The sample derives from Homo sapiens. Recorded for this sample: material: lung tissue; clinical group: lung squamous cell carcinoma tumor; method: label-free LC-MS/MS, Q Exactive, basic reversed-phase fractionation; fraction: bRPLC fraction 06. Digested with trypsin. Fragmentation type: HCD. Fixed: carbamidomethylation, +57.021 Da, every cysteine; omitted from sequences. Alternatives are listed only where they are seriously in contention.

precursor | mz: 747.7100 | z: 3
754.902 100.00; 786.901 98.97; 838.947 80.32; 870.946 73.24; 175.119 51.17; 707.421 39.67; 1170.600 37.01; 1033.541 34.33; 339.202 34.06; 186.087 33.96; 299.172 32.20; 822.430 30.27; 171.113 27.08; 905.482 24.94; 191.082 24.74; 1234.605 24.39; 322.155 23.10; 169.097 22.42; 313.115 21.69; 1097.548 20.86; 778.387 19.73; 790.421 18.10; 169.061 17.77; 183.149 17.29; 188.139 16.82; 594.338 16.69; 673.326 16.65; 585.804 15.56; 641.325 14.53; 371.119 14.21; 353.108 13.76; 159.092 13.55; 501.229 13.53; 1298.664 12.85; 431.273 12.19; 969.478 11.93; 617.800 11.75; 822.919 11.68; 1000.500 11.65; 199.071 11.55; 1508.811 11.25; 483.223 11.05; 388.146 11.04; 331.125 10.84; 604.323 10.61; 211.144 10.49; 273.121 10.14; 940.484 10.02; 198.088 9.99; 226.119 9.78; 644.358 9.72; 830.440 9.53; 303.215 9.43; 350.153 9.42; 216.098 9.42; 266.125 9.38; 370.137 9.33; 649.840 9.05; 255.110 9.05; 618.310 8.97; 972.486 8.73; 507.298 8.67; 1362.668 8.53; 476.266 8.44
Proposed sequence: LGQSDPAPLQHQM[Oxidation]DIYQKR, high, 99%
Modifications: oxidation on M13
Calculated mass: 2240.1008 Da
Precursor mass error: +3.3 ppm
Source protein: Transketolase (TKT, P29401)
Taxon: Homo sapiens
Identified fragments:
171.113 → b2+
175.119 → y1+
255.110 → int GQS-H2O
273.121 → int GQS
299.172 → b3+
303.215 → y2+
313.115 → int QSD-H2O
331.125 → int QSD
339.202 → int PLQ
388.146 → int GQSD
431.273 → y3+
476.266 → int PLQH
483.223 → b5-H2O+
501.229 → b5+
585.804 → y9-CH4SO++
594.338 → y4+
604.323 → int PLQHQ
617.800 → y9++
673.326 → y10-NH3++
707.421 → y5+
754.902 → y12-CH4SO++
778.387 → y12-NH3++
786.901 → y12++
790.421 → y13-CH4SO++
822.430 → y13++
838.947 → y14-CH4SO++
870.946 → y14++
905.482 → y7-CH4SO+
969.478 → y7+
1033.541 → y8-CH4SO+
1097.548 → y8+
1170.600 → y9-CH4SO+
1234.605 → y9+
1298.664 → y10-CH4SO+
1362.668 → y10+